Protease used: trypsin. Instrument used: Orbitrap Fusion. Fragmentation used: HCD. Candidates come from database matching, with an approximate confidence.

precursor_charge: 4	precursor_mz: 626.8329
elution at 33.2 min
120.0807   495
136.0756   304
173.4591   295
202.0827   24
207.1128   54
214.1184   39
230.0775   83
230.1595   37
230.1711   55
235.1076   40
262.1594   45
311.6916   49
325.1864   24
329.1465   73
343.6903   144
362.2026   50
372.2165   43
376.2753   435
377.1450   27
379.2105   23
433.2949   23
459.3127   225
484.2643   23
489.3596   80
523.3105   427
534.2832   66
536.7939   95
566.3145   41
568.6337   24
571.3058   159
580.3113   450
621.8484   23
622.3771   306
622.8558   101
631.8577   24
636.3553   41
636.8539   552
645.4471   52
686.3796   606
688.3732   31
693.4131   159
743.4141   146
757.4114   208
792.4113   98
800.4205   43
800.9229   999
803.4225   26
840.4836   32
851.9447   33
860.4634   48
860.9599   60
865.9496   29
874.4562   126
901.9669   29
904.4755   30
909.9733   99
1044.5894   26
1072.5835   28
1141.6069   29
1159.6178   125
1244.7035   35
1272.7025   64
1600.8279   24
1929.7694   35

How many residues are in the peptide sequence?
The peptide has 17 residues.

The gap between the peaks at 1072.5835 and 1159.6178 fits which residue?
A gap of 87.0343 fits serine (S), residue mass 87.0320.

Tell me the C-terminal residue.
K = lysine.

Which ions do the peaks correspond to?
376.2753 y1 +K(+229.16) | 523.3105 y2 +M(+15.99) | 262.1594 y2 2+ | 686.3796 y3 +Y | 343.6903 y3 2+ | 757.4114 y4 +A | 379.2105 y4 2+ | 904.4755 y5 +F | 372.2165 b4 2+ | 1072.5835 b7 +LSE | 536.7939 b7 2+ | 1159.6178 b8 +S | 580.3113 b8 2+ | 1272.7025 b9 +I | 636.8539 b9 2+ | 1600.8279 b12 +VND | 800.9229 b12 2+ | 874.4562 b13 2+ +F | 909.9733 b14 2+ +A | 459.3127 y2-CH4SO | 230.1595 y2-CH4SO 2+ | 622.3771 y3-CH4SO | 311.6916 y3-CH4SO 2+ | 693.4131 y4-CH4SO | 840.4836 y5-CH4SO | 1141.6069 b8-H2O | 571.3058 b8-H2O 2+ | 792.4113 b12-NH3 2+ | 865.9496 b13-NH3 2+ | 1044.5894 a7 | 1244.7035 a9 | 202.0827 ND-CO internal | 207.1128 AY-CO internal | 214.1184 VN internal | 230.0775 ND internal | 235.1076 AY internal | 329.1465 VND internal | 377.1450 NDF internal | 120.0807 imm. F | 136.0756 imm. Y | 230.1711 intact tag

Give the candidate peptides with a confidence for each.
1. (+229.16)-RLEDLSESIVNDFAYM(+15.99)K(+229.16) - near certain

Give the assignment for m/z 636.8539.
What appears at m/z 636.8539 is b9 2+, namely the first 9 residues (RLEDLSESI), charge 2+.